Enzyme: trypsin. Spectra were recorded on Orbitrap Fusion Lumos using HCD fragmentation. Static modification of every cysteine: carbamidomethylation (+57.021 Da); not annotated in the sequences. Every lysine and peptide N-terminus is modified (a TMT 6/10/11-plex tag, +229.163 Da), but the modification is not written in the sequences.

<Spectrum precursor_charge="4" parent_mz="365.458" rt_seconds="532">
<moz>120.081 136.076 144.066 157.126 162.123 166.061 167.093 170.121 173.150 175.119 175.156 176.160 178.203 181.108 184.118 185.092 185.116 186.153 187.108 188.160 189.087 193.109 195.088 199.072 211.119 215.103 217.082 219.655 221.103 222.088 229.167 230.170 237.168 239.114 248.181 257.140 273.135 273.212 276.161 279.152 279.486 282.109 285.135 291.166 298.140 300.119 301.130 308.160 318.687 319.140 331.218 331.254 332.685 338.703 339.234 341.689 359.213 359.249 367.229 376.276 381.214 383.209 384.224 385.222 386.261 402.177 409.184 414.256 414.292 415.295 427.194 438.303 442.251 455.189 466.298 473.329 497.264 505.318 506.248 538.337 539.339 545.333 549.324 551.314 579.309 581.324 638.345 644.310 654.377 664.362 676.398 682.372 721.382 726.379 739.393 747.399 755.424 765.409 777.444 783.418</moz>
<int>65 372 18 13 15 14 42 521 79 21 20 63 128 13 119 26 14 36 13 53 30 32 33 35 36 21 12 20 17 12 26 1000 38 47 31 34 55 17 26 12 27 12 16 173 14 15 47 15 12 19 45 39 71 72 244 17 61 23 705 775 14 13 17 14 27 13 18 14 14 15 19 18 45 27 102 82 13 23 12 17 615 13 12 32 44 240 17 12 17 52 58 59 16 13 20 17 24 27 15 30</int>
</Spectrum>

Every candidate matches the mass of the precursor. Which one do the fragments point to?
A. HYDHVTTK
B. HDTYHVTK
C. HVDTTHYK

Result: C, HVDTTHYK. The b and y ion matches total 3 for A, 3 for B and 14 for C.

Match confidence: confident
Annotation: {"136.076": "immonium Y", "184.118": "b1^2", "187.108": "internal VD-28", "189.087": "internal DT-28", "199.072": "internal DT-18", "211.119": "internal TH-28", "215.103": "internal VD", "217.082": "internal DT", "221.103": "internal TH-18", "230.170": "whole tag", "239.114": "internal TH", "273.135": "internal HY-28", "291.166": "b3^2", "301.130": "internal HY", "332.685": "b4-18^2", "338.703": "y3^2", "339.234": "a1", "341.689": "b4^2", "359.249": "y1-17", "367.229": "b1", "376.276": "y1", "383.209": "b5-18^2", "402.177": "internal THY", "438.303": "a2", "455.189": "internal DTTH", "466.298": "b2", "497.264": "y6^2", "539.339": "y2", "581.324": "b3", "654.377": "a4", "664.362": "b4-18", "676.398": "y3", "682.372": "b4", "755.424": "a5", "765.409": "b5-18", "777.444": "y4", "783.418": "b5"}